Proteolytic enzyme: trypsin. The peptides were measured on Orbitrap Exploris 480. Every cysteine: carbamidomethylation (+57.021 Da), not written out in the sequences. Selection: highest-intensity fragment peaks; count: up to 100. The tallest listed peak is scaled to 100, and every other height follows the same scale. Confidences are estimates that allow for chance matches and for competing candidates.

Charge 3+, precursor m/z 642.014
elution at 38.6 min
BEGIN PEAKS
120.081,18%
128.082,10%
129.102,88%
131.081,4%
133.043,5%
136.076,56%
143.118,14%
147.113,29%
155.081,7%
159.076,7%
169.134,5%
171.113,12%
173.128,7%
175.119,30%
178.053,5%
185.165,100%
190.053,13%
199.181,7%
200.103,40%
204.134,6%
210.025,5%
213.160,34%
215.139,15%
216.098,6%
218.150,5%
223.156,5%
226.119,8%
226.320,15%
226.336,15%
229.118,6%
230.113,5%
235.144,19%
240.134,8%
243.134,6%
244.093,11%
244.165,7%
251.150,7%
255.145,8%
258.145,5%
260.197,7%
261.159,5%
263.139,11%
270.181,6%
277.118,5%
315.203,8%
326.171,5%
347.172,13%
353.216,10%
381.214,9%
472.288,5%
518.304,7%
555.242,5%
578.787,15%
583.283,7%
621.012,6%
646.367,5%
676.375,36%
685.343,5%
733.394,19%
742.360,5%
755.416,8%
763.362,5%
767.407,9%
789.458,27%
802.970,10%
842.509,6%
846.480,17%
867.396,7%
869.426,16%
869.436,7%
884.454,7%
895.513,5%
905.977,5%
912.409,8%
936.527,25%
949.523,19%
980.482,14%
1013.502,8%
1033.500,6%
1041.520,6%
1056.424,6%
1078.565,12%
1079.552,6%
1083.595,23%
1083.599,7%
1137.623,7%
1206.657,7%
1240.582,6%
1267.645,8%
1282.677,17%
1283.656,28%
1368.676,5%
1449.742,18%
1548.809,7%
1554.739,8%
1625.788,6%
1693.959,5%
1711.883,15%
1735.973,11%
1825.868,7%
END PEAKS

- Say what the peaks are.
  * 147.113 = y1 +K
* 260.197 = y2 +L
* 949.523 = y9
* 1078.565 = y10 +E
* 1206.657 = y11 +K
* 1449.742 = y13 +NE
* 1548.809 = y14 +V
* 1711.883 = y15 +Y
* 905.977 = y16 2+ +V
* 213.160 = b2 +IV
* 846.480 = b7
* 129.102 = y1-H2O
* 185.165 = a2
* 244.093 = internal-EGG
* 136.076 = imm(Y)

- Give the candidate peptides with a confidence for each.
  IVYVNEKEGGPNNHLLK [very strong]
Probably co-isolated: GIVEESVTGVHR [z=2] - b2 171.113, y1 175.119, b3 270.181, y7 755.416, y8 884.454, y9 1013.502